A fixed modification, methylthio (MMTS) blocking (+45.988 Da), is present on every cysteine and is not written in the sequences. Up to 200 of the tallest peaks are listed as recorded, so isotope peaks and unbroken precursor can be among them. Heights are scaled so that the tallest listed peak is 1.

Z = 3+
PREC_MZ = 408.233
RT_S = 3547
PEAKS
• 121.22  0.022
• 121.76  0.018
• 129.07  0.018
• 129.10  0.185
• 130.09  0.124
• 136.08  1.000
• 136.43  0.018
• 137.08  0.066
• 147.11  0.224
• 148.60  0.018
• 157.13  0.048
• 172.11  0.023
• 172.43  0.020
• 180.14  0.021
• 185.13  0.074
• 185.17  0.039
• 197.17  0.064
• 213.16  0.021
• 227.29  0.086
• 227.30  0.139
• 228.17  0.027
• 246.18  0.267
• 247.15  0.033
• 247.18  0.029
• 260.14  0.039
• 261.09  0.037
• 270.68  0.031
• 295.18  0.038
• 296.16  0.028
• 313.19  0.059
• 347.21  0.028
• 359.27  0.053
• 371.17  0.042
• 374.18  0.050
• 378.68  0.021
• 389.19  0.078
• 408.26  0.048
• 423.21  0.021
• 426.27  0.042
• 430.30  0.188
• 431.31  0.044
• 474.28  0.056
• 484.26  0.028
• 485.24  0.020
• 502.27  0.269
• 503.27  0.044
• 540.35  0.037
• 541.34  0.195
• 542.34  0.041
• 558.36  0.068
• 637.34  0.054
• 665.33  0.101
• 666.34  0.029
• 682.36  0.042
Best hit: KMELYQAIVK
Chance of being right: 99%
Formula: C56H95N13O15S
Intensity explained: 82%
Measured neutral mass: 1221.677 Da
Peak annotations:
mz,ion
129.10,y1-H2O
130.09,y1-NH3
136.08,Imm-Y
137.08,Imm-Y 13C
147.11,y1
157.13,internal AI-CO
180.14,y3 2+
185.13,internal AI
185.17,internal IV-CO
213.16,internal IV
228.17,y2-H2O
246.18,y2
247.18,y2 13C
260.14,b2
261.09,internal ME
313.19,internal QAI
359.27,y3
371.17,b3-H2O
374.18,internal MEL
389.19,b3
430.30,y4
431.31,y4 13C
474.28,a4
484.26,b4-H2O
485.24,b4-NH3
502.27,b4
503.27,b4 13C
541.34,y5-NH3
542.34,y5-NH3 13C
558.36,y5
637.34,a5
665.33,b5
666.34,b5 13C

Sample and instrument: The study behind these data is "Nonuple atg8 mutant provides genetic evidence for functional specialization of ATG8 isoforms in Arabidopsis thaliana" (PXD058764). Biological source: Arabidopsis thaliana. Sample details: strain: Col-0; material: seedlings, 7-day-old; extract: streptavidin pull-down of biotinylated proteins, on-bead trypsin digest. Protease for the digest: trypsin. These are HCD spectra acquired on Orbitrap Exploris 480.